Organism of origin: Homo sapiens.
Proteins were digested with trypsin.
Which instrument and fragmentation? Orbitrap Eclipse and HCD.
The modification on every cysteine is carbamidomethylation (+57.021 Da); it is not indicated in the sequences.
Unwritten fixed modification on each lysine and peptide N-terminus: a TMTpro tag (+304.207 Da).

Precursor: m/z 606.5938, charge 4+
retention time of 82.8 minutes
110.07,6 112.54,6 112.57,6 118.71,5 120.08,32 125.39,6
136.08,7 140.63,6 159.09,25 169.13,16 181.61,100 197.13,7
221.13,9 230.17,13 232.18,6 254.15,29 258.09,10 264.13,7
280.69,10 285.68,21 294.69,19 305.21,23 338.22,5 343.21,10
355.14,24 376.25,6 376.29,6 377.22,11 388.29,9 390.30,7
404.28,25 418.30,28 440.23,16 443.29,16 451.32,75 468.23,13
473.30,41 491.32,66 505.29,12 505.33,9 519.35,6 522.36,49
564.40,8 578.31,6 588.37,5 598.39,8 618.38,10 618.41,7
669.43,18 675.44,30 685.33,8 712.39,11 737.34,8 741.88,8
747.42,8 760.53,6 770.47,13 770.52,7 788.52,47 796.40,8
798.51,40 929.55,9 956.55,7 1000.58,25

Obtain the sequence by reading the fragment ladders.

Charge 4+ and m/z 606.5938 put the neutral mass of the precursor at 2422.346 Da.

Stepping through the y ions from the C-terminus, beginning from water plus a proton (19.018):
y1 451.32: +432.30 = K(+304.21)
y2 522.36: +71.04 = A
y3 669.43: +147.07 = F
y4 770.47: +101.04 = T
y5 956.55: +186.08 = W
Last y ion to MH+: 1466.80 = a gap (residues unknown)

Beginning at a proton (1.007), read the b ions from the N-terminus:
b1 404.28: +403.27 = V with the terminal +304.21
b2 491.32: +87.04 = S
b3 588.37: +97.05 = P
b5 798.51: +210.14 = a gap consistent with L/I + P
b6 929.55: +131.04 = M
b7 1000.58: +71.03 = A

Joining the ladders at b 1000.58 and y 956.55: 467.23 = a gap (residues unknown)

Reading, N- to C-terminus: VSP(210.14 Da)MA(467.23 Da)WTFAK (unresolved stretches are given as masses).

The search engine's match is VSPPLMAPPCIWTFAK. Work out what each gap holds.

210.14: PL, 210.137 by calculation
467.23: PPC(+57.02)I, 467.220 by calculation
Peptide mass: 2422.340 Da (calculated).

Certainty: 99%
Matched peaks: 451.32 [y1] | 522.36 [y2] | 669.43 [y3] | 770.47 [y4] | 956.55 [y5] | 712.39 [y9²⁺] | 404.28 [b1] | 491.32 [b2] | 588.37 [b3] | 798.51 [b5] | 929.55 [b6] | 1000.58 [b7] | 505.33 [y2-NH3] | 473.30 [b2-H2O] | 376.29 [a1] | 258.09 [PC internal] | 355.14 [PPC internal] | 468.23 [PPCI internal] | 120.08 [imm. F] | 159.09 [imm. W] | 305.21 [whole tag]